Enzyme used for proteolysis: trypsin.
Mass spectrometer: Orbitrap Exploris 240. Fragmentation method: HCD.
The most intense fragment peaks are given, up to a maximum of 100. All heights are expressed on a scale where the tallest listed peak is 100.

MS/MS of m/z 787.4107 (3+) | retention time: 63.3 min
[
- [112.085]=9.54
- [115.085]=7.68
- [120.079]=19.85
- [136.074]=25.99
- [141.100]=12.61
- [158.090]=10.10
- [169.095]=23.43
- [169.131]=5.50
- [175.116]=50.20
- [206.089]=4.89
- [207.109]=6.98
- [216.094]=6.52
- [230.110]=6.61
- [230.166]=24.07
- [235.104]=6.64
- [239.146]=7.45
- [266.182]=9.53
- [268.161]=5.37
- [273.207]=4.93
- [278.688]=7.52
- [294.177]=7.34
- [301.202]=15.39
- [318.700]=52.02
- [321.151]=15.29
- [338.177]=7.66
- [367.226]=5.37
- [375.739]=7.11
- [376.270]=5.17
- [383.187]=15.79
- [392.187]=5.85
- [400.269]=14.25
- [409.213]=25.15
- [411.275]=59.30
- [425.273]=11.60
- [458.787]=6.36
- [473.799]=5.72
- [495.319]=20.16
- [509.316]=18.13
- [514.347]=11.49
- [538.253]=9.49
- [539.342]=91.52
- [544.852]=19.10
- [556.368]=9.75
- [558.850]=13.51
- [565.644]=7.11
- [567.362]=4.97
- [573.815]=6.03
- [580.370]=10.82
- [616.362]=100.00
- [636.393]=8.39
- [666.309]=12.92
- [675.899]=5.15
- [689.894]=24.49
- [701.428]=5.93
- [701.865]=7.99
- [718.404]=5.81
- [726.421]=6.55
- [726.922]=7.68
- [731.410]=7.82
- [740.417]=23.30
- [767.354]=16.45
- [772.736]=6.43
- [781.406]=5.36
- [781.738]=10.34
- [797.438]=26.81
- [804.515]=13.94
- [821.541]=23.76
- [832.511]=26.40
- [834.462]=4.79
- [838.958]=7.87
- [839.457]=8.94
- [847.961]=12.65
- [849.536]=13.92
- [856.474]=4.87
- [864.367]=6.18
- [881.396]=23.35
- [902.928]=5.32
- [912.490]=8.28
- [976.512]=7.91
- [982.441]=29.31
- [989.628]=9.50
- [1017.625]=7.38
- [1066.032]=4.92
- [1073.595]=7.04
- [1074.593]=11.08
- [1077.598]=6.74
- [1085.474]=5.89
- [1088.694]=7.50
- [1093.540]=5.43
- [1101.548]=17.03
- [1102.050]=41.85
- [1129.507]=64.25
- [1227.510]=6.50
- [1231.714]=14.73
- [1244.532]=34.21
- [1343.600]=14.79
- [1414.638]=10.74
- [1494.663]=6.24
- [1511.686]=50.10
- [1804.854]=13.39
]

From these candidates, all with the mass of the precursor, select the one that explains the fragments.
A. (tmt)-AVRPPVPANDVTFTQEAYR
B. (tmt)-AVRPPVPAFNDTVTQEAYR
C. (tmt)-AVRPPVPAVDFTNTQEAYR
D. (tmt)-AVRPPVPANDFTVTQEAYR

Best fit: C
Matched b and y ions stand at 23 for A, 23 for B, 32 for C and 23 for D.

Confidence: near certain, 99%
What each peak is:
y1 175.116
y2 338.177
y3 409.213
y4 538.253
y5 666.309
y6 767.354
y7 881.396
y8 982.441
y9 1129.507
y10 1244.532
y11 1343.600
y12 1414.638
y13 1511.686
y16 1804.854
y16²⁺ 902.928
b1 301.202
b2 400.269
b3 556.368
b3²⁺ 278.688
b5²⁺ 375.739
b6 849.536
b6²⁺ 425.273
b7²⁺ 473.799
b8 1017.625
b8²⁺ 509.316
b9²⁺ 558.850
b10 1231.714
b10²⁺ 616.362
b11²⁺ 689.894
b12²⁺ 740.417
b13²⁺ 797.438
b14²⁺ 847.961
b16²⁺ 976.512
y1-NH3 158.090
y2-NH3 321.151
y3-NH3 392.187
y7-NH3 864.367
y10-NH3 1227.510
y13-NH3 1494.663
b3-NH3 539.342
b4-NH3 636.393
b4-NH3²⁺ 318.700
b5-NH3²⁺ 367.226
b6-NH3 832.511
b12-H2O²⁺ 731.410
b14-H2O²⁺ 838.958
a1 273.207
a6 821.541
a8 989.628
precursor-H2O³⁺ 781.406
precursor-NH3³⁺ 781.738
internal PA-CO 141.100
internal PA 169.095
internal AY-CO 207.109
internal TN 216.094
internal TQ 230.110
internal AY 235.104
internal VPA 268.161
internal PPV 294.177
internal PAVD 383.187
immonium R-NH3 112.085
immonium F 120.079
immonium Y 136.074
cleaved tag 230.166
b14-H2O²⁺ isotope 839.457